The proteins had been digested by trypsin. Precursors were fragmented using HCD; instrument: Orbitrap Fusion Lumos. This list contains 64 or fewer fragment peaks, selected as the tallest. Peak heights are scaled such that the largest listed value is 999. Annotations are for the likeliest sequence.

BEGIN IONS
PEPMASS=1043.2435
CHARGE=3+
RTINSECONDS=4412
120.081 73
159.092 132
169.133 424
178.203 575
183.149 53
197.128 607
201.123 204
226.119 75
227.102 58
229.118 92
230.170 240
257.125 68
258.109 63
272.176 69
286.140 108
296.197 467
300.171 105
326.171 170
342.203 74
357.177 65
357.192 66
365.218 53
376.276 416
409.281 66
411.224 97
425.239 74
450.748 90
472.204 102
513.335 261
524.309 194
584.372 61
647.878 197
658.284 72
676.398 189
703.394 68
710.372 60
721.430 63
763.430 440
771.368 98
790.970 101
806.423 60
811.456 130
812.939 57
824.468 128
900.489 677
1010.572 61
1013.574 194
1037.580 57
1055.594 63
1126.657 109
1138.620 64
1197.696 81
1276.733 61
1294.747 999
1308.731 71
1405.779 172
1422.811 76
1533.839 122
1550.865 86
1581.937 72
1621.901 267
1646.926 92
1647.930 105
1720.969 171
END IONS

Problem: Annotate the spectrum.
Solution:
immonium W	159.09
PV-CO internal	169.13
PV internal	197.13
a2	201.12
QP internal	226.12
b2	229.12
tag ion	230.17
QQ internal	257.13
LW-CO internal	272.18
DGL internal	286.14
PVV internal	296.20
LW internal	300.17
b3	326.17
ADGL internal	357.18
GLW internal	357.19
y1	376.28
IPVV internal	409.28
b4	425.24
y5^2	450.75
y2	513.34
b5	524.31
y9^2	647.88
y3	676.40
y10-NH3^2	703.39
y4	763.43
y12^2	811.46
y5	900.49
y15^2	1010.57
y6	1013.57
y7	1126.66
y8	1197.70
y9-H2O	1276.73
y9	1294.75
y10-NH3	1405.78
y10	1422.81
y11-NH3	1533.84
y11	1550.87
y12	1621.90
y13	1720.97

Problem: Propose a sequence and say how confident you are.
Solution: DIPVVIDADGLWLVAQQPALIHSYHK[+229.1629]
ID confidence: very strong

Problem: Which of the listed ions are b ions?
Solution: b2, b3, b4 and b5.

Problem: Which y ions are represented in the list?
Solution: y1, y2, y3, y4, y5, y6, y7, y8, y9, y10, y11, y12, y13 and y15.

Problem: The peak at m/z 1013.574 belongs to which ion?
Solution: The ion y6 accounts for m/z 1013.574: the last 6 residues (IHSYHK), charge 1+.